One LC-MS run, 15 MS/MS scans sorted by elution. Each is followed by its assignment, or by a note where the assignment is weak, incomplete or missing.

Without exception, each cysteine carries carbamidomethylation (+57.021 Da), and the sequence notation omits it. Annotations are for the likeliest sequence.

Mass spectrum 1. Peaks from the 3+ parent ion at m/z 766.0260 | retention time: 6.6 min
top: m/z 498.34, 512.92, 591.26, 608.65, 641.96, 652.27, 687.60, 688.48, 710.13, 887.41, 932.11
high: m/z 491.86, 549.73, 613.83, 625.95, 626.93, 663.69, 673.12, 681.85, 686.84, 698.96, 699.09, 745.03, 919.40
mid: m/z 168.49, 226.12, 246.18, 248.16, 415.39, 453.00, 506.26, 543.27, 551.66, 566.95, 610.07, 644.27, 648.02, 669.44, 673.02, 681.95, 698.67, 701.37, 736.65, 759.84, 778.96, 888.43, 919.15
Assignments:
y2+	248.16
y5+	506.26
y10++	549.73
y16++	919.40
y18+++	698.67
b9++	543.27
b15-NH3++	887.41
Peptide: SDKKPDREEIPM[Oxidation]SNM[Oxidation]GSNTK
ID confidence: probable
Modifications: oxidation on M12 and oxidation on M15
Share of listed intensity explained: 12%
Organism: Mus musculus

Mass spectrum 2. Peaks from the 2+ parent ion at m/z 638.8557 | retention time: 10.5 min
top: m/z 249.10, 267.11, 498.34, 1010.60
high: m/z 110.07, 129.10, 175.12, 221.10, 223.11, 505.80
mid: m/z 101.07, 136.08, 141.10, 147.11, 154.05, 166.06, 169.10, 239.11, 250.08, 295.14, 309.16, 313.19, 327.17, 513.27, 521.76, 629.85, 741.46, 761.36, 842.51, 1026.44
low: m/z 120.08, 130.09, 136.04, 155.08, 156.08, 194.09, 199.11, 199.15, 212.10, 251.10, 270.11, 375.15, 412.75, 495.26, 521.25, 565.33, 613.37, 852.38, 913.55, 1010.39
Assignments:
y1+	175.12
y4+	498.34
y5+	613.37
y7+	842.51
y8+	913.55
y9+	1010.60
y9++	505.80
b2+	267.11
b9++	495.26
y7-H2O++	412.75
y10-H2O++	565.33
b2-H2O+	249.10
b7-H2O+	761.36
a2+	239.11
p-H2O++	629.85
internal-PA-CO	141.10
internal-PA	169.10
internal-PATKD	513.27
imm H	110.07
Peptide: EHPATKDPLLR
ID confidence: confident
Modifications: none
Share of listed intensity explained: 65%
Organism: Mus musculus

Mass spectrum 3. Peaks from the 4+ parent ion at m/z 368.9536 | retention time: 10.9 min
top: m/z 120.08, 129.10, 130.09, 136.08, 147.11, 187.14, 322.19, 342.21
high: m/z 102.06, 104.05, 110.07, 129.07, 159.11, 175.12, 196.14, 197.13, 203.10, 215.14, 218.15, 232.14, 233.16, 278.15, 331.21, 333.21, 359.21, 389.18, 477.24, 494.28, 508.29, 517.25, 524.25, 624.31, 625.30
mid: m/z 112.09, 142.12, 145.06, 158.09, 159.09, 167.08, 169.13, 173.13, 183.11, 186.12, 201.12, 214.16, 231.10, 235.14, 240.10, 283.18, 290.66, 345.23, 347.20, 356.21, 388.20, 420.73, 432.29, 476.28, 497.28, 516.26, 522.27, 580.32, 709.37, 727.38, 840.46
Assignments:
y1+	147.11
y2+	278.15
b4+	497.28
b6++	356.21
b7+	840.46
b7++	420.73
y1-H2O+	129.10
y1-NH3+	130.09
y3-H2O+	388.20
y3-NH3+	389.18
y4-H2O+	516.26
y4-NH3+	517.25
b5-H2O+	580.32
b5-H2O++	290.66
b6-H2O++	347.20
imm E	102.06
imm M	104.05
imm R-NH3	112.09
Peptide: RKPDTIEVQQMK
ID confidence: probable
Modifications: none
Share of listed intensity explained: 29%

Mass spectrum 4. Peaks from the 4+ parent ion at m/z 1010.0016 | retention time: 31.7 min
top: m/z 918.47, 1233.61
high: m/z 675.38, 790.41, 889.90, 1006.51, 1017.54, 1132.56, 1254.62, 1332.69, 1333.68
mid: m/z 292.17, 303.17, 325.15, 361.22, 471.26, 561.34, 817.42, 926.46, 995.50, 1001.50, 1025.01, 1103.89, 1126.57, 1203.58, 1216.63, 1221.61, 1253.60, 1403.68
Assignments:
y3+	361.22
y5+	561.34
y6+	675.38
y7+	790.41
y8+	918.47
y9+	1017.54
y10+	1132.56
y11+	1233.61
y12+	1332.69
y22++	1253.60
b10+	926.46
b12+	1126.57
b14+	1403.68
b19++	995.50
y22-CH4SO++	1221.61
internal-YK	292.17
internal-SSK	303.17
internal-PASSK	471.26
Peptide: GDSPASSKPVSINYKTEIDKPSQM[Oxidation]QVTDVQDNSISVR
ID confidence: probable
Modifications: oxidation on M24
Share of listed intensity explained: 71%
Organism: Mus musculus

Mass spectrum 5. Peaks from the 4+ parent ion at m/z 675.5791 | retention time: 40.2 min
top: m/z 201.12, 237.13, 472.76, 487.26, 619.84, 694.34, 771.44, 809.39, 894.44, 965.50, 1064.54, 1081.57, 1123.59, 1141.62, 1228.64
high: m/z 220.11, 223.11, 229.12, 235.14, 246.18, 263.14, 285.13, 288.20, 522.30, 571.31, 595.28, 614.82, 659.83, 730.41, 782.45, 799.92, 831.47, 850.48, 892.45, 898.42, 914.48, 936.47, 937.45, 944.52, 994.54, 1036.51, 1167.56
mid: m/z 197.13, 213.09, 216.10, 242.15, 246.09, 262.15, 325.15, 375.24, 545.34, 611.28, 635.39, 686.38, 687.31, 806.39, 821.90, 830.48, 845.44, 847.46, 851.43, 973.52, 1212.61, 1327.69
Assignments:
y2+	288.20
y4+	545.34
y6+	730.41
y7+	831.47
y8+	994.54
y9+	1081.57
y10+	1228.64
y10++	614.82
y11+	1327.69
y17++	936.47
y9-NH3+	1064.54
internal-GMG	246.09
Peptide: VGIFNCHGMGGNQVFSYTANKEIR
ID confidence: probable
Modifications: only the fixed ones
Share of listed intensity explained: 22%
Organism: Mus musculus

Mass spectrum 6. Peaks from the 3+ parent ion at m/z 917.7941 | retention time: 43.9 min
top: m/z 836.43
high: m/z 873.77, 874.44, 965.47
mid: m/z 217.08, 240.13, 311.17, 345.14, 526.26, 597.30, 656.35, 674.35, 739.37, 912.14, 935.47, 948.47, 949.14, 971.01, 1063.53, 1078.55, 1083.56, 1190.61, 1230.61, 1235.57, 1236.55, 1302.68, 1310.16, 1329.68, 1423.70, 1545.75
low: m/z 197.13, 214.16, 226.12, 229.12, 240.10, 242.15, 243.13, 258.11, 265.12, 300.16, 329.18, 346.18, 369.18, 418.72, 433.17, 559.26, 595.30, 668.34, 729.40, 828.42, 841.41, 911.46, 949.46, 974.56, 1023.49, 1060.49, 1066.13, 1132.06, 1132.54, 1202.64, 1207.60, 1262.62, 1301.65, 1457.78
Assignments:
y4+	526.26
y5+	597.30
y6+	668.34
y7+	739.37
y8+	836.43
y8++	418.72
y9+	965.47
y10+	1078.55
b12+	1230.61
b13+	1329.68
b15+	1545.75
b24++	1207.60
y11-NH3++	595.30
b13-H2O++	656.35
b16-H2O++	828.42
b18-H2O++	949.46
internal-QL-CO	214.16
internal-SE	217.08
internal-LD	229.12
internal-EQ-H2O	240.10
internal-PAA	240.13
internal-QL	242.15
internal-LE	243.13
internal-EQ	258.11
internal-TY	265.12
internal-PAAA	311.17
internal-SEQ	345.14
internal-EPAA	369.18
Peptide: LGPGGLDDRYSVVSEQLEPAAASTYR
ID confidence: probable
Modifications: none
Share of listed intensity explained: 54%
Organism: Mus musculus

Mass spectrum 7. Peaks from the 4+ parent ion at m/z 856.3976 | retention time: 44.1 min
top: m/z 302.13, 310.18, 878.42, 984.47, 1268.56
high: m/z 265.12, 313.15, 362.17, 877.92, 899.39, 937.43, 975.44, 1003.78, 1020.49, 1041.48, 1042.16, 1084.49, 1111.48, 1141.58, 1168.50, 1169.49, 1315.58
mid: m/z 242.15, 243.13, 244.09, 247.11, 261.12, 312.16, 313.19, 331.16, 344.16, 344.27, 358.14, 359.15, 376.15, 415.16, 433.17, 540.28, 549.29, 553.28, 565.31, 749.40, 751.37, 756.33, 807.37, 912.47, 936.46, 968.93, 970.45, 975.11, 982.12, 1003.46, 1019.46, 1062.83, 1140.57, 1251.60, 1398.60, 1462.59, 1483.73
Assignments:
y2+	310.18
y7+	899.39
y9+	1111.48
y10+	1168.50
y11+	1315.58
y12+	1462.59
y16++	968.93
y17++	1019.46
y25+++	1003.46
b3+	302.13
y12-CH4SO+	1398.60
internal-TPY-H2O	344.16
internal-TPY	362.17
Peptide: TAELSLDQFHDKTPYTIM[Oxidation]FGPDKCGEDYK
ID confidence: probable
Modifications: oxidation on M18
Share of listed intensity explained: 30%
Organism: Mus musculus

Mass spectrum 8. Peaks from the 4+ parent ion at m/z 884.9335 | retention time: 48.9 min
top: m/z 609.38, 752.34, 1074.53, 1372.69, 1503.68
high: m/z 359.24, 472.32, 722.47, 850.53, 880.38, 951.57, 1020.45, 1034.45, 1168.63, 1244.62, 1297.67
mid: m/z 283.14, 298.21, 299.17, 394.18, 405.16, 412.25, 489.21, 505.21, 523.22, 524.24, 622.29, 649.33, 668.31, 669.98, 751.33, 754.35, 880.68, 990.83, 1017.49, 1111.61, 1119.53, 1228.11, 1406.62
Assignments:
y3+	359.24
y4+	472.32
y5+	609.38
y6+	722.47
y8+	850.53
y9+	951.57
y10+	1111.61
y11+	1168.63
y12+	1297.67
y12++	649.33
y22++	1228.11
p-NH3++++	880.68
internal-ILA	298.21
Peptide: TSM[Oxidation]GGTQQQFVEGVRM[Oxidation]EEIVEGCTGALHILAR
ID confidence: probable
Modifications: oxidation on M3 and oxidation on M16
Share of listed intensity explained: 33%
Organism: Mus musculus

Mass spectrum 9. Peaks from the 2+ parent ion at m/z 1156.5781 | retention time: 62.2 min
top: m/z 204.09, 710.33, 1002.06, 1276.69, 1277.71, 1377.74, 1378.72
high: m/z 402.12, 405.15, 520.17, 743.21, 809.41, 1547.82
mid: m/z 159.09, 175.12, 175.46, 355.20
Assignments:
y6+	710.33
y7+	809.41
y12+	1276.69
y13+	1377.74
y15+	1547.82
b4+	402.12
internal-PTGV	355.20
Peptide: DGNDYSLGLTPTGVLVFEGETK
ID confidence: probable
Modifications: none
Share of listed intensity explained: 46%
Organism: Mus musculus

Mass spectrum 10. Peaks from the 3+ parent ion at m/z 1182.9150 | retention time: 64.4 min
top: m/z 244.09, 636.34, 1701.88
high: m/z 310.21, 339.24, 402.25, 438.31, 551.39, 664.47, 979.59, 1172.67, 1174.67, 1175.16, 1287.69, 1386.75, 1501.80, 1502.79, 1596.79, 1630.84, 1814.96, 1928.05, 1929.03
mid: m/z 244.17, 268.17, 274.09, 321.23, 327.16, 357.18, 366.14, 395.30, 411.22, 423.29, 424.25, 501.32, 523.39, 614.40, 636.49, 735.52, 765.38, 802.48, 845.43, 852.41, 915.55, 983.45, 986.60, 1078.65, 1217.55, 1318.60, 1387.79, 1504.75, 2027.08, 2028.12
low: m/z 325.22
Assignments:
y3+	411.22
y5+	636.34
y6+	765.38
y7+	852.41
y8+	983.45
y10+	1217.55
y11+	1318.60
b2+	244.09
b3+	357.18
internal-PGL	268.17
internal-PQT	327.16
Peptide: DQIPSPGLM[Oxidation]VFPKPQTALEYTFSMSEPQTYK
ID confidence: probable
Modifications: oxidation on M9
Share of listed intensity explained: 21%
Organism: Mus musculus

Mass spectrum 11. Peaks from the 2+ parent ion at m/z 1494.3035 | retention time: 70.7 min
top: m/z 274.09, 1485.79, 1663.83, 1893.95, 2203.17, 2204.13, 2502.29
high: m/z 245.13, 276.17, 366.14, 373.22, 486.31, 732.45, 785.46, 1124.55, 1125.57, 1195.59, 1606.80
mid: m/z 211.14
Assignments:
y9+	1124.55
y10+	1195.59
y15+	1606.80
y16+	1663.83
y18+	1893.95
y21+	2203.17
y24+	2502.29
b2+	211.14
b4+	486.31
b7+	785.46
p-NH3++	1485.79
internal-PF	245.13
internal-FK	276.17
internal-PFK	373.22
Peptide: LPFKPTTPVIMVGPGTGVAPFMGFIQER
ID confidence: probable
Modifications: none
Share of listed intensity explained: 73%
Organism: Mus musculus

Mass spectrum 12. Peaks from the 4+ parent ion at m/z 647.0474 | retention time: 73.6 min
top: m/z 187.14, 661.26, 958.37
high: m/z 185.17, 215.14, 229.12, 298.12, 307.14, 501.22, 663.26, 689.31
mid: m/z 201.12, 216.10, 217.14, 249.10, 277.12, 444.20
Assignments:
y2+	307.14
y3+	444.20
y4+	501.22
y5+	661.26
internal-GSA	216.10
Peptide: VSDTGSAGLM[Oxidation]LVEFFAPWCGHCK
ID confidence: possible

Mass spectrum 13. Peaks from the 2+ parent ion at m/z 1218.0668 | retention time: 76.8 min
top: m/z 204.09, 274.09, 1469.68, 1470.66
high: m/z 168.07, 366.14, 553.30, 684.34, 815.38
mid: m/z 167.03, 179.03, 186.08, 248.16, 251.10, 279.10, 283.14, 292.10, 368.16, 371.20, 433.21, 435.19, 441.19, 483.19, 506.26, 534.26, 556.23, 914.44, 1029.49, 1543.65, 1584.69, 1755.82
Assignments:
y2+	248.16
y5+	553.30
y6+	684.34
y7+	815.38
y8+	914.44
y9+	1029.49
y13+	1469.68
y14+	1584.69
b4+	371.20
b5+	534.26
a5+	506.26
internal-YFG	368.16
internal-FGLD	433.21
internal-DYFG	483.19
internal-PEDVD	556.23
Peptide: GVVDYFGLDPEDVDVMMGTFTK
ID confidence: probable
Modifications: none
Share of listed intensity explained: 45%

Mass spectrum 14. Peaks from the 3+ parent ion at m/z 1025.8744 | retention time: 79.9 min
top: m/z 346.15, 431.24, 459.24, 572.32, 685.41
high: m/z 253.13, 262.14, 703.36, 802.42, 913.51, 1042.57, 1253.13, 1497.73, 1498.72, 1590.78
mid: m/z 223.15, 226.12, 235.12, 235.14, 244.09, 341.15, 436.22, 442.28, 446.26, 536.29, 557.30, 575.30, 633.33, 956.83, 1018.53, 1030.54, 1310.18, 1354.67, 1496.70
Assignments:
y2+	262.14
y4+	446.26
y5+	575.30
y6+	703.36
y7+	802.42
y14+	1590.78
b3+	346.15
b4+	459.24
b5+	572.32
b6+	685.41
b8+	913.51
b9+	1042.57
b10++	557.30
a4+	431.24
internal-PH	235.12
Peptide: [Gln->pyro-Glu]-QPHILLLDEATSALDTESEKVVQEALDK
ID confidence: probable
Modifications: cyclisation to pyroglutamate on the N-terminus
Share of listed intensity explained: 66%

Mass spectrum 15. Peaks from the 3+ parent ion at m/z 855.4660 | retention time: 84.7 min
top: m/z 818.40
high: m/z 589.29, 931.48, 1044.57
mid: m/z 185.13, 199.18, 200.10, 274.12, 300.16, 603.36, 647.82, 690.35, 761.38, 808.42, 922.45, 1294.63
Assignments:
y5+	589.29
y6+	690.35
y7+	761.38
y8+	818.40
y9+	931.48
y10+	1044.57
b2+	185.13
b3+	300.16
b8+	922.45
b11+	1294.63
b11++	647.82
Peptide: LADAFQYIEKDLILLGATAVEDR
ID confidence: probable
Modifications: none
Share of listed intensity explained: 86%
Organism: Mus musculus

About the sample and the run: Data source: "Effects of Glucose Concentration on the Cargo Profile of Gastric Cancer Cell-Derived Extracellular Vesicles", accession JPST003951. Biological source: Mus musculus. Recorded for this sample: strain: GAN-KP gastric cancer cells; material: extracellular vesicles from conditioned medium. Proteins were digested with trypsin. Instrument used: Q Exactive.